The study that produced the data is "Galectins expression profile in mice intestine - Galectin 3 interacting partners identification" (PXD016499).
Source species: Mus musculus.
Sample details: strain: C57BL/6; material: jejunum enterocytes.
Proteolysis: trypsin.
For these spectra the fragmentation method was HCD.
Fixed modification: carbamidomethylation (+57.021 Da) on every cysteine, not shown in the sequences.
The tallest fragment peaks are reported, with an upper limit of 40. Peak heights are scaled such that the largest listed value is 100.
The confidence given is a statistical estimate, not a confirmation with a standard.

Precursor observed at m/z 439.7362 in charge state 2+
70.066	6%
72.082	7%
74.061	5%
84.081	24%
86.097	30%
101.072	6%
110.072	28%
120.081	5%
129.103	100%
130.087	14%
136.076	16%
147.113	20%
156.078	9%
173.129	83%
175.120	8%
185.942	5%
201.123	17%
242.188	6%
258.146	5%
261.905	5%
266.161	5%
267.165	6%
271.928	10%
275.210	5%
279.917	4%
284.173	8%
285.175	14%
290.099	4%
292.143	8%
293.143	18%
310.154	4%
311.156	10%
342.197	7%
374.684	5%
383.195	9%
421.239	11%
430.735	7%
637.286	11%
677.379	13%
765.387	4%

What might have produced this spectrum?
LKETMEK
Assignment confidence: high
Alternatives: none found

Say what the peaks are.
74.06 is imm T | 84.08 is imm K-NH3 | 86.10 is imm L/I | 129.10 is y1-H2O | 130.09 is y1-NH3 | 147.11 is y1 | 242.19 is b2 | 258.15 is y2-H2O | 374.68 is y6-NH3²⁺ | 383.20 is y6²⁺ | 430.74 is precursor-H2O²⁺ | 637.29 is y5 | 765.39 is y6

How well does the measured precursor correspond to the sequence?
Error in ppm: -0.1 (calculated m/z 439.7362).

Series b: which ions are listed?
b2.

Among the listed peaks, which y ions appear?
y1, y5 and y6.

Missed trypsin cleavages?
1; cleavage was missed after K2.